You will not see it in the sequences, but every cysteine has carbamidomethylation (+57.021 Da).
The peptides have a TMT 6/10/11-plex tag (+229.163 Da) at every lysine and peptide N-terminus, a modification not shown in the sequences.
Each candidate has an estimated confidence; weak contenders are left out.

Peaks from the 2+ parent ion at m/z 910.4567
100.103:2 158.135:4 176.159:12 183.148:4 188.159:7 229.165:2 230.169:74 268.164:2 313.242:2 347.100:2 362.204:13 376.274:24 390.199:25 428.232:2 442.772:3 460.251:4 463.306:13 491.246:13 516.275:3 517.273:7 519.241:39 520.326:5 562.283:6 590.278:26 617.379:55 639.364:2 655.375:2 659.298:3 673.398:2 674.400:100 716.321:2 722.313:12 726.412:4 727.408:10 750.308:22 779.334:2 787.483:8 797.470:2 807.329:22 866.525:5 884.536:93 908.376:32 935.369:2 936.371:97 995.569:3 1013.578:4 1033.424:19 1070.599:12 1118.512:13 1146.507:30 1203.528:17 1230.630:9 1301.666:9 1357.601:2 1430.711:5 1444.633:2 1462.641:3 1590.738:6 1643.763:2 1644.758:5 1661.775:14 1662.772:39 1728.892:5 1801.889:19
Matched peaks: y1 (376.274); y2 (463.306); y3 (520.326); y4 (617.379); y5 (674.400); y6 (787.483); y7 (884.536); y7++ (442.772); y8 (1013.578); y9 (1070.599); y10 (1230.630); y11 (1301.666); y12 (1430.711); b1 (390.199); b2 (519.241); b3 (590.278); b4 (750.308); b5 (807.329); b6 (936.371); b7 (1033.424); b8 (1146.507); b9 (1203.528); b11 (1357.601); b12 (1444.633); y7-H2O (866.525); y8-H2O (995.569); a1 (362.204); a2 (491.246); a3 (562.283); a4 (722.313); a5 (779.334); a6 (908.376); a8 (1118.512); internal PIG (268.164); internal CGE (347.100); cleaved tag (230.169)
Candidate: CEACGEPIGPGSK
Assignment confidence: 0.99
Monoisotopic mass: 1818.9010 Da | Precursor error: -1.2 ppm | Cleavages seen: 12 of 12 | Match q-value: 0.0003 | Residues whose order the peaks leave open: none

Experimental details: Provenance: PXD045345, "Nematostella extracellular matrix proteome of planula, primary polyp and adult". Sample species: Nematostella vectensis. Protease: trypsin. MS used: Q Exactive.